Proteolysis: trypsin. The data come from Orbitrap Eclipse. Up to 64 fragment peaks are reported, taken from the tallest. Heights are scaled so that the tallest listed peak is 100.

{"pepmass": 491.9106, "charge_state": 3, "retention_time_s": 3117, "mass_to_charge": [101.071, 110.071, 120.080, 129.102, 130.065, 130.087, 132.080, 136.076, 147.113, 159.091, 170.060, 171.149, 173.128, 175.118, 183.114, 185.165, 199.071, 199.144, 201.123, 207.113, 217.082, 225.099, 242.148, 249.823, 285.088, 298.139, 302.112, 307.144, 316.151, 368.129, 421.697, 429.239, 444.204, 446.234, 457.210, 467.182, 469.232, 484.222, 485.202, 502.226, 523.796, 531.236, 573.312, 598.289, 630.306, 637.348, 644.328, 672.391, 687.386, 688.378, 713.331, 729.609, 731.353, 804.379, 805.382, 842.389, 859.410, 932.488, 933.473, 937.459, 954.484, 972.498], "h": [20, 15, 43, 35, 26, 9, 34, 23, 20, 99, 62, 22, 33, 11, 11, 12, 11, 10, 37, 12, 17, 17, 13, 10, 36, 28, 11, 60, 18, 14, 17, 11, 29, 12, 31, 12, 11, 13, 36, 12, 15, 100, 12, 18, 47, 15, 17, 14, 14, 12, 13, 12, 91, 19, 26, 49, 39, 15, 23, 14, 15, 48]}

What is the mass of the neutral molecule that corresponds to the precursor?
Result 1472.710 Da; calc: (m/z − 1.00728) × 3.

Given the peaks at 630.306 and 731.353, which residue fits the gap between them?
The step is 101.047; threonine (T) has residue mass 101.048 and matches it.

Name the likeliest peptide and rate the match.
WDTVLQTVSHC[+57.0215]K 0.99

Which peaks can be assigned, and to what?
[(101.07, "Q immonium"), (110.07, "H immonium"), (129.10, "y1-18"), (130.09, "y1-17"), (147.11, "y1"), (159.09, "W immonium"), (173.13, "int. TV-28"), (183.11, "int. TV-18"), (199.07, "int. DT-18"), (201.12, "int. TV"), (217.08, "int. DT"), (225.10, "int. SH"), (242.15, "int. LQ"), (298.14, "int. DTV-18"), (302.11, "b2"), (307.14, "y2"), (316.15, "int. DTV"), (421.70, "y7-17^2"), (429.24, "int. DTVL"), (444.20, "y3"), (484.22, "b4-18"), (502.23, "b4"), (531.24, "y4"), (630.31, "y5"), (644.33, "y11^2"), (731.35, "y6"), (842.39, "y7-17"), (859.41, "y7"), (954.48, "y8-18"), (972.50, "y8")]

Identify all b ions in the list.
b2 and b4.

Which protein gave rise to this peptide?
WD40 repeat-containing protein SMU1 (TGME49_290850, A0A125YRT3), residues 58 to 69.